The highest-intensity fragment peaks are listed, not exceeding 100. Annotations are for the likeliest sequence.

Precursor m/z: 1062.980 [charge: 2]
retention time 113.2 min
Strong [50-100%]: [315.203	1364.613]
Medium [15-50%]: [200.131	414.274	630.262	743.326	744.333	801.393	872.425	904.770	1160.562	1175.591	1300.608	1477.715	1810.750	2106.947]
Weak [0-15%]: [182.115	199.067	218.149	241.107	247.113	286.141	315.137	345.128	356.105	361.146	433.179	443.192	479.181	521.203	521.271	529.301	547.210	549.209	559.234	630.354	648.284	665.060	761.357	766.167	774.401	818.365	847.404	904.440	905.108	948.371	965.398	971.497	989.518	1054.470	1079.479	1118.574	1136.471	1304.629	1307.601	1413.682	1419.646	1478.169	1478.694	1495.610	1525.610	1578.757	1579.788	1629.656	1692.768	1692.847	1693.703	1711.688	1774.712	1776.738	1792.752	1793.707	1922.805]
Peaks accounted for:
y2 +AK: 218.149
y3 +P: 315.203
y4 +V: 414.274
y5 +D: 529.301
y6 +T: 630.354
y8 +GS: 774.401
y13: 1160.562
y14 +M(ox): 1307.601
y15 +G: 1364.613
y16 +I: 1477.715
y17 +T: 1578.757
y18 +N: 1692.768
b3 +DAV: 286.141
b4 +M(ox): 433.179
b5 +N: 547.210
b7 +TI: 761.357
b8 +G: 818.365
b9 +M(ox): 965.398
b12 +GGG: 1136.471
b16: 1495.610
b18 +TD: 1711.688
b19 +V: 1810.750
y10-18: 971.497
y15-64: 1300.608
b6-18: 630.262
b7-18: 743.326
b7-17: 744.333
b9-17: 948.371
b18-18: 1693.703
b19-18: 1792.752
b19-17: 1793.707
precursor-17(2+): 1054.470
int VM(ox): 247.113
Call: DAVM(ox)NTIGM(ox)GGGTNGSTDVPAK
Est. probability: 99%
Formula: C84H141N25O35S2 | Precursor neutral mass: 2123.945 Da | Order not shown by the fragments: D1-V3, T13-N14, G15-S16, A21-K22

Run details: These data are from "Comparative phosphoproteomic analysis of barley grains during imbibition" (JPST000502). Recorded for this sample: organism: Hordeum vulgare; strain: Golden Promise; material: embryo; extract: phosphopeptide enrichment (HAMMOC, titania). Protein cleavage by trypsin. MS/MS acquired on TripleTOF 5600.